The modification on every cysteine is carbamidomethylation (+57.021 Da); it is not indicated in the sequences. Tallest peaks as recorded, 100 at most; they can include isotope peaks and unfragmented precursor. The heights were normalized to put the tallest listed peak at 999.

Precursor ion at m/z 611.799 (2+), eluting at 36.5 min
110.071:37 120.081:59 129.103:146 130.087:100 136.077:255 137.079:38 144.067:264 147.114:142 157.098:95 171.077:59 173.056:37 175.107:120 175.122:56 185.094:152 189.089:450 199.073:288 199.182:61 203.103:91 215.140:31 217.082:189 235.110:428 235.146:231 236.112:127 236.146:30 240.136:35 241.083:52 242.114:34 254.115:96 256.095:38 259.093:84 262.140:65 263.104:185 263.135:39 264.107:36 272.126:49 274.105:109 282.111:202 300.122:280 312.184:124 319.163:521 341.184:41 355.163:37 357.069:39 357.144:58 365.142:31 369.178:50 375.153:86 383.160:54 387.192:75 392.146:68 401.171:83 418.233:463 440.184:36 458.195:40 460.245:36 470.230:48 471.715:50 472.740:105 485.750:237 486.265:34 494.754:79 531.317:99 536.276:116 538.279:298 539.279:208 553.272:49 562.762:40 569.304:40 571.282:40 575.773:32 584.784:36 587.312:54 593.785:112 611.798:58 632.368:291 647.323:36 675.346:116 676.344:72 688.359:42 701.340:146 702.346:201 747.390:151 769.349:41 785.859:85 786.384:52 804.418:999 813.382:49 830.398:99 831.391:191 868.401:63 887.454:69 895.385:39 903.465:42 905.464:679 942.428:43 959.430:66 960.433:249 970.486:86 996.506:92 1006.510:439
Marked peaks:
ion	m/z
y1	147.114
y2	262.140
y3	319.163
y4	418.233
y5	531.317
y6	632.368
y7	747.390
y8	804.418
y9	905.464
y10	1006.510
b2	217.082
y1-H2O	129.103
y1-NH3	130.087
y9-H2O	887.454
y10-H2O 2+	494.754
b2-H2O	199.073
b3-H2O	300.122
b4-H2O	401.171
b5-H2O	458.195
a2	189.089
precursor 2+	611.798
int VG	157.098
int GD	173.056
int TT-H2O	185.094
int TT	203.103
int TI	215.140
int TGD-H2O	256.095
int VGD	272.126
int TGD	274.105
int TTGD	375.153
int GDTI	387.192
Proposed sequence: DTTTGDTIVGDK [99%]
Chemical formula: C49H83N13O23 | Monoisotopic mass: 1221.5725 Da | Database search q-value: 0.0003
Apparently also in the isolation window: DFEEYPEHR (2+, m/z 611.27): b2 263.104, b3 392.146, y4 538.279, y5 701.340, y7 959.430

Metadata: Proteolysis was carried out with trypsin. Acquisition details: instrument Orbitrap Fusion Lumos, fragmentation HCD.